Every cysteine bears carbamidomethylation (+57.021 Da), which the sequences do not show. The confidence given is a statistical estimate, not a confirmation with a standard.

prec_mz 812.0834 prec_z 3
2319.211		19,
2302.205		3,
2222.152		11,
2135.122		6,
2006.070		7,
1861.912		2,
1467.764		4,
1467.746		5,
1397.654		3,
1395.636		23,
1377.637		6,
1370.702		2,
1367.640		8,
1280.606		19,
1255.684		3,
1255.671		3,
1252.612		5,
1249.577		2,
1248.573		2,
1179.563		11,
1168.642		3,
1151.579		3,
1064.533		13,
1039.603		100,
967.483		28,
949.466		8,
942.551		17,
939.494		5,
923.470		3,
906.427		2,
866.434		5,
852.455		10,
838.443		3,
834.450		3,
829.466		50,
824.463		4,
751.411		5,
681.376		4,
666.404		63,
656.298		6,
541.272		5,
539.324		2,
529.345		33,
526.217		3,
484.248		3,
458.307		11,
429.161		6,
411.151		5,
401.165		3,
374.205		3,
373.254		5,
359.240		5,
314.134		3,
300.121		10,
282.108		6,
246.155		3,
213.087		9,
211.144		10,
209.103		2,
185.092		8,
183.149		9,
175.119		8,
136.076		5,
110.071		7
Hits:
  DPSEARPLTPDSEPLYHAVIAR	0.99
Chemical formula: C107H168N30O35
Calculated mass: 2433.2288 Da
Explained intensity: 88%
Neutral mass: 2433.228 Da
Order not shown by the fragments: A5-R6, P7-L8
Fragment ions: 1039.603 (y9), 666.404 (y6), 829.466 (y7), 529.345 (y5), 967.483 (b9), 1395.636 (b13), 2319.211 (y21), 942.551 (y8), 1064.533 (b10), 2222.152 (y20), 1179.563 (b11), 458.307 (y4), 300.121 (b3), 211.144 (int. PL), 183.149 (int. PL-CO), 213.087 (b2), 185.092 (a2), 175.119 (y1), 1367.640 (a13), 949.466 (b9-H2O), 110.071 (imm(H)), 2006.070 (y18), 282.108 (b3-H2O), 429.161 (b4), 1377.637 (b13-H2O), 656.298 (b6), 2135.122 (y19), 411.151 (b4-H2O), 939.494 (a9), 541.272 (int. PSEAR), 136.076 (imm(Y)), 866.434 (b8), 359.240 (y3), 1467.764 (y13), 401.165 (a4), 246.155 (y2), 838.443 (a8), 1168.642 (y10), 314.134 (int. PSE), 1255.684 (y11), 484.248 (b9²⁺), 526.217 (int. PDSEP), 374.205 (int. PLY), 1249.577 (b12-NH3), 209.103 (int. HA), 1370.702 (y12), 1248.573 (b12-H2O)

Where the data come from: Recorded for this sample: material: cells. The enzyme used for digestion was trypsin. Instrument for these spectra: Orbitrap Fusion Lumos.